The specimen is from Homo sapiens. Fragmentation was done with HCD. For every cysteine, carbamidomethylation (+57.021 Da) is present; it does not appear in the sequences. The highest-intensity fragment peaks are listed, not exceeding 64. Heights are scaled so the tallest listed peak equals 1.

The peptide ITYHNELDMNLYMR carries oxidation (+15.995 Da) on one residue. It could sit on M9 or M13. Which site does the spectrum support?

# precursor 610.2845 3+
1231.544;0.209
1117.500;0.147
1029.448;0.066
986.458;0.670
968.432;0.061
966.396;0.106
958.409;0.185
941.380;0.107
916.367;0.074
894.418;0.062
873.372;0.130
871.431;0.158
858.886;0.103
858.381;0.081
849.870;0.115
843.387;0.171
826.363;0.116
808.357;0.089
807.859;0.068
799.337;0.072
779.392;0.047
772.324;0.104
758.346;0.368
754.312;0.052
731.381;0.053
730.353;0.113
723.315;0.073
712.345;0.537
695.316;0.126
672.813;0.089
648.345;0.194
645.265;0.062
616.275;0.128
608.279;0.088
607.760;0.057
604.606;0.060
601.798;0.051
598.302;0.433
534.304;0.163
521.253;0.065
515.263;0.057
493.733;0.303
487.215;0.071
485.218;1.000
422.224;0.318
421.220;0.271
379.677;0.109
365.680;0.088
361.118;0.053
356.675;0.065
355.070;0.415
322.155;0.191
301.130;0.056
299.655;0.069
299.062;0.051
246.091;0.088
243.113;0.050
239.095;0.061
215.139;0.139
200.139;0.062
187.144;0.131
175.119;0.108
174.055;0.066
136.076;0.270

When tested against y4+ at 598.302, y5+ at 712.345 and b10+ at 1231.544, the placement at M13 holds and the placement at M9 does not. The site of modification is M13; the peptide is ITYHNELDMNLYM[+15.9949]R.

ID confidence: 99%
Marked peaks: 485.218 (y3+); 986.458 (b8+); 712.345 (y5+); 598.302 (y4+); 758.346 (b6+); 493.733 (b8++); 421.220 (y3-CH4SO+); 136.076 (Imm-Y); 1231.544 (b10+); 648.345 (y5-CH4SO+); 322.155 (y2+); 958.409 (y7+); 843.387 (y6+); 534.304 (y4-CH4SO+); 871.431 (b7+); 1117.500 (b9+); 215.139 (b2+); 187.144 (a2+); 616.275 (b10++); 695.316 (y5-NH3+); 826.363 (y6-NH3+); 849.870 (y13-NH3++); 730.353 (a6+); 379.677 (b6++); 175.119 (y1+); 941.380 (y7-NH3+); 858.886 (y13++ isotope); 672.813 (b11++); 808.357 (y12++ isotope); 246.091 (int MN); 858.381 (y13++); 799.337 (y12-NH3++); 299.655 (y4++); 807.859 (y12++); 356.675 (y5++); 894.418 (y7-CH4SO+); 604.606 (precursor-NH3+++); 515.263 (b4+); 607.760 (b10-NH3++); 301.130 (int YH); 361.118 (int DMN); 243.113 (y3++); 779.392 (y6-CH4SO+)